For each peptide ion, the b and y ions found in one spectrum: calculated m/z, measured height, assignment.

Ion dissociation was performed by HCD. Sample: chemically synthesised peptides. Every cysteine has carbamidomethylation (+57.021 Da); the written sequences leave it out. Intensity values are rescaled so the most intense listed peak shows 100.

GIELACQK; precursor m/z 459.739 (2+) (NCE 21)
147.11,6% [y1]
171.11,55% [b2]
253.62,2% [y4 2+]
275.17,5% [y2]
300.16,32% [b3]
310.17,1% [y5 2+]
374.69,14% [y6 2+]
413.24,8% [b4]
431.23,3% [y7 2+]
435.20,20% [y3]
484.28,3% [b5]
506.24,48% [y4]
619.32,54% [y5]
748.37,100% [y6]
772.37,1% [b7]

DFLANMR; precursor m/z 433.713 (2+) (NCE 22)
175.12,3% [y1]
263.10,53% [b2]
302.67,8% [y5 2+]
306.16,21% [y2]
376.19,13% [b3]
420.20,18% [y3]
491.24,77% [y4]
604.32,100% [y5]

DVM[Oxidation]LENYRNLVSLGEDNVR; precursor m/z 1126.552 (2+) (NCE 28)
175.12,23% [y1]
215.10,3% [b2]
274.19,5% [y2]
388.23,100% [y3]
503.26,26% [y4]
689.32,12% [y6]
767.90,6% [y13 2+]
802.41,5% [y7]
824.92,45% [y14 2+]
889.44,23% [y8]
889.45,23% [y15 2+]
988.51,6% [y9]
1069.04,63% [y18 2+]

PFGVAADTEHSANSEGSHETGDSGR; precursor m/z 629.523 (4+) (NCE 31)
175.12,8% [y1]
245.13,13% [b2]
302.15,23% [b3]
319.17,14% [y3]
429.69,11% [y8 2+]
491.22,10% [y5]
543.23,14% [y16 3+]
592.27,35% [y6]
592.27,35% [b12 2+]
658.27,7% [y19 3+]
681.95,13% [y20 3+]
705.63,56% [y21 3+]
721.31,28% [y7]
745.81,24% [y15 2+]
757.66,100% [y23 3+]
806.68,29% [y24 3+]
814.34,24% [y16 2+]
1022.42,11% [y20 2+]
1057.93,11% [y21 2+]

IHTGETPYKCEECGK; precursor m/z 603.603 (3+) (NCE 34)
147.11,22% [y1]
204.13,27% [y2]
251.15,100% [b2]
352.20,9% [b3]
364.16,39% [y3]
391.64,4% [y6 2+]
455.69,14% [y7 2+]
493.21,18% [y4]
537.22,4% [y8 2+]
538.26,5% [b5]
585.75,41% [y9 2+]
594.28,5% [b10 2+]
622.25,18% [y5]
636.27,25% [y10 2+]
639.31,13% [b6]
723.32,2% [b12 2+]
729.31,20% [y12 2+]
779.83,53% [y13 2+]
782.28,70% [y6]
848.36,5% [y14 2+]
899.43,4% [b8]
910.38,31% [y7]
1073.44,15% [y8]
1170.49,34% [y9]
1271.54,2% [y10]

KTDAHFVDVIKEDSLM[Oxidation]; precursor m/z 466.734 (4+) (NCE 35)
166.05,100% [y1]
173.09,1% [b3 2+]
185.10,1% [b5 3+]
230.15,1% [b2]
277.14,6% [b5 2+]
279.14,8% [y2]
345.18,4% [b3]
350.67,8% [b6 2+]
400.21,5% [b7 2+]
416.21,2% [b4]
457.72,19% [b8 2+]
461.91,1% [b12 3+]
475.75,1% [y8 2+]
500.26,2% [b13 3+]
507.25,11% [y13 3+]
507.26,11% [b9 2+]
553.27,13% [b5]
563.80,3% [b10 2+]
656.33,7% [y11 2+]
692.37,2% [b12 2+]
700.34,3% [b6]
749.88,1% [b13 2+]
793.40,2% [b14 2+]
799.41,2% [b7]
914.44,3% [b8]
1013.51,3% [b9]
1126.59,3% [b10]

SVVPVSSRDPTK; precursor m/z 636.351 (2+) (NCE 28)
147.11,4% [y1]
187.11,35% [b2]
248.16,1% [y2]
286.18,12% [b3]
345.21,22% [y3]
383.23,2% [b4]
395.71,1% [y7 2+]
445.24,1% [y8 2+]
460.24,1% [y4]
493.77,100% [y9 2+]
543.30,28% [y10 2+]
592.84,1% [y11 2+]
616.34,1% [y5]
703.37,2% [y6]
790.41,11% [y7]
812.46,1% [b8]
889.47,6% [y8]
927.49,17% [b9]
986.53,83% [y9]
1085.59,5% [y10]
1125.59,2% [b11]

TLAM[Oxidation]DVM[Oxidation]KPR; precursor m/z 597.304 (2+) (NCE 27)
175.12,2% [y1]
215.14,31% [b2]
272.17,18% [y2]
286.18,14% [b3]
400.27,7% [y3]
433.21,4% [b4]
454.72,16% [y7 2+]
490.24,100% [y8 2+]
546.78,17% [y9 2+]
547.30,14% [y4]
548.24,4% [b5]
646.37,11% [y5]
647.31,2% [b6]
761.40,20% [y6]
794.34,2% [b7]
908.43,15% [y7]
922.44,2% [b8]
979.47,37% [y8]